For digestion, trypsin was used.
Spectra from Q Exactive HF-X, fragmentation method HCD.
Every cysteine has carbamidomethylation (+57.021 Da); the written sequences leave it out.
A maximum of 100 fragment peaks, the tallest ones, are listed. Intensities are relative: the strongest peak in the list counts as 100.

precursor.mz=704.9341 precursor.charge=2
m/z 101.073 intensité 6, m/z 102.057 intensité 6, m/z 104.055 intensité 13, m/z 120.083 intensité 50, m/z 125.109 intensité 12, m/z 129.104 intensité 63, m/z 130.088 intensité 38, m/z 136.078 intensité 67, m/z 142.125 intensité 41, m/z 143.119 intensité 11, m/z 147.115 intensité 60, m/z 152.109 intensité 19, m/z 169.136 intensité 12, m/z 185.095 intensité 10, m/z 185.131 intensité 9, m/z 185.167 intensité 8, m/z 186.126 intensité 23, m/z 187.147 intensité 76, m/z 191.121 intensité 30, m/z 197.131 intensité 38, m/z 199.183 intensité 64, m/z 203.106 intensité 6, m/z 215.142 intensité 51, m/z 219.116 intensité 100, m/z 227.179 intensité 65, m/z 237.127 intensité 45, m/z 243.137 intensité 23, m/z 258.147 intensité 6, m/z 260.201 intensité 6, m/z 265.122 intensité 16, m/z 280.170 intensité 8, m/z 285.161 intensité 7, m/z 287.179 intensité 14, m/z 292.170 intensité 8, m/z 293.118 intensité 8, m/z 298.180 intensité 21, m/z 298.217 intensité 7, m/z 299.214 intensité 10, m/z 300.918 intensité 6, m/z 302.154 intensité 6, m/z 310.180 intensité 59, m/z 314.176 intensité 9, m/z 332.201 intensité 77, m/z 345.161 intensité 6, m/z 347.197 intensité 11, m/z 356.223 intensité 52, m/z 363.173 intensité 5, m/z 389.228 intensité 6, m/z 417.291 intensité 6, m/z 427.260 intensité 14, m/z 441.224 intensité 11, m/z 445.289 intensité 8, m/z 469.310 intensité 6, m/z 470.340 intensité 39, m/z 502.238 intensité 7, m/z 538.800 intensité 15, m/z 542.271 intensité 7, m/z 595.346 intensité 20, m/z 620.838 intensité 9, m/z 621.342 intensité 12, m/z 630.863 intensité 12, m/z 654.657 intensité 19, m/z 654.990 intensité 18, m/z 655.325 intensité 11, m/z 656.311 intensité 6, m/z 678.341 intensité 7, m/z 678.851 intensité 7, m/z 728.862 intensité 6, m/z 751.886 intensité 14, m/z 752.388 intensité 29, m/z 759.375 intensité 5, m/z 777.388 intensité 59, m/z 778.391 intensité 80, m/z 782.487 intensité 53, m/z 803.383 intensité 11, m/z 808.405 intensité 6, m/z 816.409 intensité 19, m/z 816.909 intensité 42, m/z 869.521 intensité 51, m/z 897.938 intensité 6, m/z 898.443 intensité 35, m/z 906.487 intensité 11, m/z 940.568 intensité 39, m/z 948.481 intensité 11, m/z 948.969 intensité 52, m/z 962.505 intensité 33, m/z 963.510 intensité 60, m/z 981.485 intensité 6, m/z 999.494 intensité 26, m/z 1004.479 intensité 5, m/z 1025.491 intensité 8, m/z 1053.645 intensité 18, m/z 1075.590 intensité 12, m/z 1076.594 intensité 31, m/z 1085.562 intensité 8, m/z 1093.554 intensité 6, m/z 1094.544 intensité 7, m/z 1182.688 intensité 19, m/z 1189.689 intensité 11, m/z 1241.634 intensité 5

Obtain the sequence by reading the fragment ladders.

The neutral mass is 1407.854 Da for the 2+ precursor at m/z 704.9341.

y fragments, read from the C-terminus, starting with one water and one proton (19.018):
y1 147.115: +128.097 = K
y2 260.201: +113.086 = L/I
y4 470.340: +210.139 = perhaps L/I + P (order unknown)
y? 782.487: +312.147 = a gap that this step does not resolve
y? 869.521: +87.034 = S
y? 1053.645: +184.124 = perhaps A + L/I (order unknown)
y? 1182.688: +129.043 = E
MH+ minus the last y ion: 226.17 = a gap consistent with L/I + L/I

Here is the b series, read from the N-terminus and starting from a proton (1.007):
b2 227.179: +226.172 = a gap consistent with L/I + L/I
b3 356.223: +129.044 = E
b4 469.310: +113.087 = L/I

Between the cleavages of b 469.310 and y 869.521, by the precursor mass: 71.04 = A

These singly charged ions give only part of the sequence: [226.172 Da]ELAS[312.147 Da][210.139 Da]LK. Any L could be I.

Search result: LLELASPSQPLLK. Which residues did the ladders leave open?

The gap of 226.172 is LL, calculated 226.168.
The gap of 312.147 is PSQ, calculated 312.143.
The gap of 210.139 is PL, calculated 210.137.
Calculated mass 1407.834 Da; observed 1407.854 Da.

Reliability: almost certain, 99%
Annotation: b2+ 227.179; a2+ 199.183; y1-H2O+ 129.104; y1+ 147.115; y7+ 782.487; b3+ 356.223; y8+ 869.521; y4+ 470.340; y1-NH3+ 130.088; y11+ 1182.688; y10+ 1053.645; int(LELA) 427.260; int(ELA) 314.176; b4+ 469.310; y2+ 260.201; immonium E 102.057; immonium Q 101.073